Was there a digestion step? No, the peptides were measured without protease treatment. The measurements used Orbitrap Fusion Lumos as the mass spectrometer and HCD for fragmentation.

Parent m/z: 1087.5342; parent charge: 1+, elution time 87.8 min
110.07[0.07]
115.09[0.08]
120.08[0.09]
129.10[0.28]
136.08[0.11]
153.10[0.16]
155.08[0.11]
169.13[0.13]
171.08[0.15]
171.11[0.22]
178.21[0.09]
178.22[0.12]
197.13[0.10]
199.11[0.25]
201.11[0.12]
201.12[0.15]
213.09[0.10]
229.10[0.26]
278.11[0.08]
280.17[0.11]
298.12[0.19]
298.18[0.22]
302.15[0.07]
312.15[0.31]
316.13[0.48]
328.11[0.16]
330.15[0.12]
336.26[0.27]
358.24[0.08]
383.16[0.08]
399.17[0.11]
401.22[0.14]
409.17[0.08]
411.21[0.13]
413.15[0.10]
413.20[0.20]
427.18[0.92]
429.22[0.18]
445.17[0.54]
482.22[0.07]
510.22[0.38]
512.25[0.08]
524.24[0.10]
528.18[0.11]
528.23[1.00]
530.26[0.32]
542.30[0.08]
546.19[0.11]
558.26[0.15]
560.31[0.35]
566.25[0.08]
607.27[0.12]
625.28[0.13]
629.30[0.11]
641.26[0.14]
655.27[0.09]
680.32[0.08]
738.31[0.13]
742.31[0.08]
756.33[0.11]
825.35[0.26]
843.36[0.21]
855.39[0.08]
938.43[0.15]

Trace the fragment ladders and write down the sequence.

Precursor at m/z 1087.5342 and 1+, hence neutral mass 1086.527 Da.

We read the b series from the N-terminus, starting from a proton (1.007):
b2 199.11: +198.10 = a gap (could be P + T, in either order)
b3 298.18: +99.07 = V
b4 413.20: +115.02 = D
b5 528.23: +115.03 = D
b6 625.28: +97.05 = P
b7 756.33: +131.05 = M
b8 843.36: +87.03 = S
Subtracting water and the last b ion from MH+: 226.16 = a gap consistent with L/I + L/I

Sequence with mass gaps: [gap 198.10]VDDPMS[gap 226.16].

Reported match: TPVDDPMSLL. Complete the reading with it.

Gap 198.10 -> TP (198.100)
Gap 226.16 -> LL (226.168)
The whole peptide comes to 1086.527 Da, against 1086.527 measured.

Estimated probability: 99%
Interpreted peaks: 171.11 -> a2, 199.11 -> b2, 298.12 -> internal PMS-H2O, 298.18 -> b3, 312.15 -> internal PVD, 316.13 -> internal PMS, 328.11 -> internal DDP, 413.20 -> b4, 427.18 -> internal PVDD, 429.22 -> internal PMSL, 510.22 -> b5-H2O, 524.24 -> internal PVDDP, 528.23 -> b5, 542.30 -> y5-H2O, 560.31 -> y5, 607.27 -> b6-H2O, 625.28 -> b6, 655.27 -> internal PVDDPM, 738.31 -> b7-H2O, 756.33 -> b7, 825.35 -> b8-H2O, 843.36 -> b8, 938.43 -> b9-H2O